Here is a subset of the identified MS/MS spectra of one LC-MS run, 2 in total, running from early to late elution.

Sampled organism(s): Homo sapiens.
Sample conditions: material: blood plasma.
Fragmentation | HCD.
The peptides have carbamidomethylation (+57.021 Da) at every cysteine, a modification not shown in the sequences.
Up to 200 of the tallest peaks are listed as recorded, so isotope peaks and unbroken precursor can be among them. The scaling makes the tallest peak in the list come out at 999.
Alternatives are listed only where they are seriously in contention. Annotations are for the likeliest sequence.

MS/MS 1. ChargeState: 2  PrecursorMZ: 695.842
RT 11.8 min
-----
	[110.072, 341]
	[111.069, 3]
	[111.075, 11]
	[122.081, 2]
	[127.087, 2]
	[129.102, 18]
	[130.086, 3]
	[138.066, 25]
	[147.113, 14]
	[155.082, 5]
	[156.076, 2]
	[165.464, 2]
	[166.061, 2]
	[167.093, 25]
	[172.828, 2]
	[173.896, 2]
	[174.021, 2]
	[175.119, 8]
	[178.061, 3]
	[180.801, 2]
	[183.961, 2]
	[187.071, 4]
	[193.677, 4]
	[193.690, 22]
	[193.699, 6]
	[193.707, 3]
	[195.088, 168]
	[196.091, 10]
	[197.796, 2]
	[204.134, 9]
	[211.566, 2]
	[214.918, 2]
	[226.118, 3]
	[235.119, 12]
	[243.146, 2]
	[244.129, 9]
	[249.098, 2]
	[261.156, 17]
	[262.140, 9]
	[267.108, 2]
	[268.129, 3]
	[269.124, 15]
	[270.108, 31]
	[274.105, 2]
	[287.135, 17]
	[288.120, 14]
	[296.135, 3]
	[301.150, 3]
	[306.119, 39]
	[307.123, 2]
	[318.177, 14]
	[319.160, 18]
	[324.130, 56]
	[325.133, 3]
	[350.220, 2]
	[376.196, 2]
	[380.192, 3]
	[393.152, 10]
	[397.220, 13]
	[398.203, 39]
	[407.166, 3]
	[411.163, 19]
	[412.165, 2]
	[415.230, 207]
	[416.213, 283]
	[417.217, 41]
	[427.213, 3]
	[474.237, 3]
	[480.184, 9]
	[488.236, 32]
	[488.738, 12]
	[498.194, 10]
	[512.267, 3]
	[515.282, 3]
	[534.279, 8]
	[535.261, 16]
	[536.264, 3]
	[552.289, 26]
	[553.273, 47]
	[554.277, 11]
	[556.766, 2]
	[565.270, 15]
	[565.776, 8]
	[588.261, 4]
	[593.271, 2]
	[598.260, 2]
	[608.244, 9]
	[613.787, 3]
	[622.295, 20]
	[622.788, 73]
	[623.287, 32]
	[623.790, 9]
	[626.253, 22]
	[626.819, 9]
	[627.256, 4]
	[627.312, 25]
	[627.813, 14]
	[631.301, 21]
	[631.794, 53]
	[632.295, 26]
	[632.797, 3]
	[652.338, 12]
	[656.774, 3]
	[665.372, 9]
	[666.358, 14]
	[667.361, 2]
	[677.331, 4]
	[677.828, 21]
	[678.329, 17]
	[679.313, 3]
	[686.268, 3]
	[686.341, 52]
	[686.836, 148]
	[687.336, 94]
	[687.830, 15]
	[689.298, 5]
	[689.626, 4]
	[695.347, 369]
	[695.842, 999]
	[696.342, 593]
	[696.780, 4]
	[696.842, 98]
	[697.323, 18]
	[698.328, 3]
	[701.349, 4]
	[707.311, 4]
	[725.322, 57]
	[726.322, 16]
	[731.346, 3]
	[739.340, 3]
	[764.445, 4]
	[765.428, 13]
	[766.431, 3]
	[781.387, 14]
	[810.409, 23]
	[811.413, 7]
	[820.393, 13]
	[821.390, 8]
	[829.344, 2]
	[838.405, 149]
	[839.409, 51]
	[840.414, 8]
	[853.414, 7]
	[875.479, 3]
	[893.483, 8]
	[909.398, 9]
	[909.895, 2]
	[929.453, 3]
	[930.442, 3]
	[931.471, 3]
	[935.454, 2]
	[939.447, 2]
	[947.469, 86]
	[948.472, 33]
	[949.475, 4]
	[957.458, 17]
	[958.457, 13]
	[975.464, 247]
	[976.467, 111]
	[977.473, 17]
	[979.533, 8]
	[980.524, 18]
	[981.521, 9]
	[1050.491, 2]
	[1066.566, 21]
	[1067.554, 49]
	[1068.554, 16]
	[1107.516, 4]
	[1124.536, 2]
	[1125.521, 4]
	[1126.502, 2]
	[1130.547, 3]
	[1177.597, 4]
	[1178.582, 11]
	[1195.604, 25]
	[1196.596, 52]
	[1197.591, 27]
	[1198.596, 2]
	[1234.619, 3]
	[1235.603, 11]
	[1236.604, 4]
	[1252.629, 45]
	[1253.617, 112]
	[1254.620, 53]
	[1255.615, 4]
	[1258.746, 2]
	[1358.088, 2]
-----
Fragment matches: precursor++ (695.842); precursor++ M+1 (696.342); immonium H (110.072); y4+ (416.213); b9+ (975.464); b2+ (195.088); b8+ (838.405); precursor-H2O++ (686.836); y12+ (1253.617); b9+ M+1 (976.467); precursor++ M+2 (696.842); precursor-H2O++ M+1 (687.336); a9+ (947.469); b12++ (622.788); b7+ (725.322); b3+ (324.130); y12+ M+1 (1254.620); y11+ (1196.596); b8+ M+1 (839.409); y10+ (1067.554); y5+ (553.273); y4+ M+1 (417.217); y4-H2O+ (398.203); b3-H2O+ (306.119); a9+ M+1 (948.472); b12++ M+1 (623.287); b9++ (488.236); int. PGN[Deamidated] (270.108); y11+ M+1 (1197.591); a2+ (167.093); y12++ (627.312); a8+ (810.409); b6+ (626.253); b4+ (411.163); y1-H2O+ (129.102); y3+ (319.160); a7+ (697.323); y9+ (980.524); b9+ M+2 (977.473); b9-H2O+ (957.458); b7+ M+1 (726.322); y10+ M+1 (1068.554); b11++ (565.270); y12++ M+1 (627.813); y1+ (147.113); y6+ (666.358); b9-H2O+ M+1 (958.457); y7+ (765.428); b8-H2O+ (820.393); int. HP (235.119); b9++ M+1 (488.738); immonium H M+1 (111.075); y12-H2O+ (1235.603); y11-H2O+ (1178.582); y5+ M+1 (554.277); b2+ M+1 (196.091); b4-H2O+ (393.152); b5+ (498.194); b6-H2O+ (608.244); b12++ M+2 (623.790); b5-H2O+ (480.184); y2-H2O+ (244.129); y9+ M+1 (981.521); y2+ (262.140); y8+ (893.483); y10++ (534.279); b8-H2O+ M+1 (821.390); b8+ M+2 (840.414); b11++ M+1 (565.776); a8+ M+1 (811.413); int. PG (155.082); b6+ M+1 (627.256); a9+ M+2 (949.475); y12-H2O+ M+1 (1236.604); y12+ M+2 (1255.615); b7-H2O+ (707.311); int. GE (187.071); a7+ M+1 (698.328); b3+ M+1 (325.133); y1-NH3+ (130.086); a3+ (296.135); y7+ M+1 (766.431); int. HPGN[Deamidated] (407.166); y3-H2O+ (301.150); b12-H2O++ (613.787); y11+ M+2 (1198.596); y6+ M+1 (667.361); b3-H2O+ M+1 (307.123); int. GES (274.105); b4+ M+1 (412.165); a6+ (598.260); int. VLH (350.220); int. PG-CO (127.087)
Putative IDs:
1. HGESSQVLHPGN[Deamidated]K	95%
Measured neutral mass: 1389.669 Da
Order not fixed by the main ion series: none

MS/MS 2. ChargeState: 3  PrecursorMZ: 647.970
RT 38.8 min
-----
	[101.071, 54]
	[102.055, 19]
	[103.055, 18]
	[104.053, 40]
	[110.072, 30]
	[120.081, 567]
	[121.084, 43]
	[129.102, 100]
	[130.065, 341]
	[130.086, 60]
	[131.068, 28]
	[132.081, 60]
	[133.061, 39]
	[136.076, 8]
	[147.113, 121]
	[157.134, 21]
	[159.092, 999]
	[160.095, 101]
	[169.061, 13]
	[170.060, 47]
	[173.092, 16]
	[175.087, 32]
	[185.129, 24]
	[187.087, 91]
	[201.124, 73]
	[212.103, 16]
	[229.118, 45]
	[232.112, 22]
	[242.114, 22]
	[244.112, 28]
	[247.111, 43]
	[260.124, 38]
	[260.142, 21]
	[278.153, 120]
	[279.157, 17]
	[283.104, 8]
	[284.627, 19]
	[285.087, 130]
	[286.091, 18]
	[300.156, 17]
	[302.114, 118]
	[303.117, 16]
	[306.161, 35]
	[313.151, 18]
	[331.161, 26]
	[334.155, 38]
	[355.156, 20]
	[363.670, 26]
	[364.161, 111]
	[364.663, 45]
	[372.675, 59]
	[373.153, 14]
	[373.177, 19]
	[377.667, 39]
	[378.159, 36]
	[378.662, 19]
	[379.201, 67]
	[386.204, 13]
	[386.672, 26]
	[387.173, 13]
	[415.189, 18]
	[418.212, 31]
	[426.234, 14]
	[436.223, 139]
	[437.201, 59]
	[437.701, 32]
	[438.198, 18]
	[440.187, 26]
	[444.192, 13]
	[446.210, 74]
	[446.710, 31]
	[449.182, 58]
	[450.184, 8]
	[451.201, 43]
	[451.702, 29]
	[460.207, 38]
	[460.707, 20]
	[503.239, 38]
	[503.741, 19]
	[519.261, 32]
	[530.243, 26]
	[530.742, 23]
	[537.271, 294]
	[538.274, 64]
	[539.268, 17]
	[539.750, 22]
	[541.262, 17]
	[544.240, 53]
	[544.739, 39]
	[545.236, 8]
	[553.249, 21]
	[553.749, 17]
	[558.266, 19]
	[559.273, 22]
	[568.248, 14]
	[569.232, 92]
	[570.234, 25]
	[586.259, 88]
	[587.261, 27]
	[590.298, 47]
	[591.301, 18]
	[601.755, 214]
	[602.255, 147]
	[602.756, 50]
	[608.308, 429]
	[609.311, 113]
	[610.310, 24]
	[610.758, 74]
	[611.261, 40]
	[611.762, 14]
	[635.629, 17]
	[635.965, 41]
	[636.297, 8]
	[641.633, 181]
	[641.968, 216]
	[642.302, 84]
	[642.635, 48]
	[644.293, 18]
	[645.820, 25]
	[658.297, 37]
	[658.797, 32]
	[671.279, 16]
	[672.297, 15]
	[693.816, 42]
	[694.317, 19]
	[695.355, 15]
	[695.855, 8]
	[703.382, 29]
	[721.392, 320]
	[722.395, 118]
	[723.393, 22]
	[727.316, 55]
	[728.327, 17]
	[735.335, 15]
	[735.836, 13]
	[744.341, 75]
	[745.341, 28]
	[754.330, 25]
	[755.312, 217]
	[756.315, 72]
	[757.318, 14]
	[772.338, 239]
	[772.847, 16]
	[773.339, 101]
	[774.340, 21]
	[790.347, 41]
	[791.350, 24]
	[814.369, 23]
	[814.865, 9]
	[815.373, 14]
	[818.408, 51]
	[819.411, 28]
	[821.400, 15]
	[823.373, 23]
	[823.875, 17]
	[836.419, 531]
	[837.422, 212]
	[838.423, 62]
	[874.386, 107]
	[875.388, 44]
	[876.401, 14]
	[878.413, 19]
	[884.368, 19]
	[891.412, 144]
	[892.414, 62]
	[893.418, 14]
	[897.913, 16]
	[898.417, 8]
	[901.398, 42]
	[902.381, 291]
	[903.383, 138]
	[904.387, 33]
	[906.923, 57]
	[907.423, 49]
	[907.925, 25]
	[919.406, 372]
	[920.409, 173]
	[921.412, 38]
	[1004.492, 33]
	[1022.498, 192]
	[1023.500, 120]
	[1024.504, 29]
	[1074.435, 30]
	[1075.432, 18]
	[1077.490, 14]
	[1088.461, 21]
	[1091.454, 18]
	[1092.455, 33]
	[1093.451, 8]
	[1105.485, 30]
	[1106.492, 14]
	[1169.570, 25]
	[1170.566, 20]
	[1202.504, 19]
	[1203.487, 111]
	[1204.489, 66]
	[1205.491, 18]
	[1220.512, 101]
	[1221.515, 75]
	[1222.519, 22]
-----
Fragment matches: immonium W (159.092); immonium F (120.081); y8+ (836.419); y6+ (608.308); b7+ (919.406); y7+ (721.392); y5+ (537.271); b7-NH3+ (902.381); b6+ (772.338); b6-NH3+ (755.312); precursor-H2O+++ M+1 (641.968); b9-H2O++ (601.755); y8+ M+1 (837.422); y9+ (1022.498); precursor-H2O+++ (641.633); b7+ M+1 (920.409); b9-H2O++ M+1 (602.255); a7+ (891.412); y4+ (436.223); b7-NH3+ M+1 (903.383); y1+ (147.113); y9+ M+1 (1023.500); y2+ (278.153); int. WD (302.114); y7+ M+1 (722.395); y6+ M+1 (609.311); b9-NH3+ (1203.487); b9+ (1220.512); immonium W M+1 (160.095); b6+ M+1 (773.339); y1-H2O+ (129.102); b5-NH3+ (569.232); b5+ (586.259); precursor-H2O+++ M+2 (642.302); b12-H2O++ (744.341); b9+ M+1 (1221.515); b9++ (610.758); int. DL-CO (201.124); b6-NH3+ M+1 (756.315); y3+ (379.201); b9-NH3+ M+1 (1204.489); y5+ M+1 (538.274); a7+ M+1 (892.414); y8+ M+2 (838.423); y1-NH3+ (130.086); int. FWD (449.182); y15++ (906.923); a1+ (101.071); b8-H2O++ (544.240); y8-H2O+ (818.408); b9-H2O++ M+2 (602.756); y15++ M+1 (907.423); precursor-H2O+++ M+3 (642.635); y6-H2O+ (590.298); int. DL (229.118); immonium F M+1 (121.084); b7-H2O++ (451.201); b11-H2O++ (693.816); b7-H2O+ (901.398); b9++ M+1 (611.261); immonium M (104.053); b8-H2O++ M+1 (544.739); b6-H2O++ (377.667); y9-NH3++ (503.239); int. WF (334.155); int. TGT (260.124); b7+ M+2 (921.412); b7++ (460.207); b10-H2O++ (658.297); b6-NH3++ (378.159); int. WF-CO (306.161); b7-NH3+ M+2 (904.387); y9-H2O+ (1004.492); y5-H2O+ (519.261); b10-H2O++ M+1 (658.797); y4-H2O+ (418.212); b8+ (1105.485); y7-H2O+ (703.382); y9+ M+2 (1024.504); b7-H2O++ M+1 (451.702); y8-H2O+ M+1 (819.411); int. DREW (587.261); b4-NH3+ (440.187); int. ATGT (331.161); b6++ (386.672); b5-NH3+ M+1 (570.234); y10+ (1169.570); b6-H2O+ (754.330); y15++ M+2 (907.925); int. LA (185.129); y6+ M+2 (610.310); b14-H2O++ (823.373); a5+ M+1 (559.273); int. TGT-H2O (242.114); y7+ M+2 (723.393); b9+ M+2 (1222.519); b8-NH3+ (1088.461); b8++ (553.249); int. LA-CO (157.134); y2-H2O+ (260.142); b6+ M+2 (774.340); y10+ M+1 (1170.566); b7++ M+1 (460.707); b5-H2O++ (284.627); b6-NH3++ M+1 (378.662); b11-H2O++ M+1 (694.317); y14++ (878.413); a5+ (558.266); b9-H2O+ (1202.504); y9-NH3++ M+1 (503.741); immonium E (102.055); b9-NH3+ M+2 (1205.491); y6-H2O+ M+1 (591.301); int. DLA (300.156); b8++ M+1 (553.749); y2+ M+1 (279.157); b14-H2O++ M+1 (823.875); int. AT (173.092); int. WD M+1 (303.117); a7+ M+2 (893.418); b9++ M+2 (611.762); b6-NH3+ M+2 (757.318); b5-H2O+ (568.248); a8+ (1077.490); b8+ M+1 (1106.492); b2-NH3+ (169.061); b6++ M+1 (387.173); b8-H2O++ M+2 (545.236); b3-H2O+ (283.104); int. FWD M+1 (450.184)
Putative IDs:
1. QGDREWFWDLATGTMK as its M+1 isotope	90%
Measured neutral mass: 1940.888 Da (M+1 peak)
Order not fixed by the main ion series: D3-E5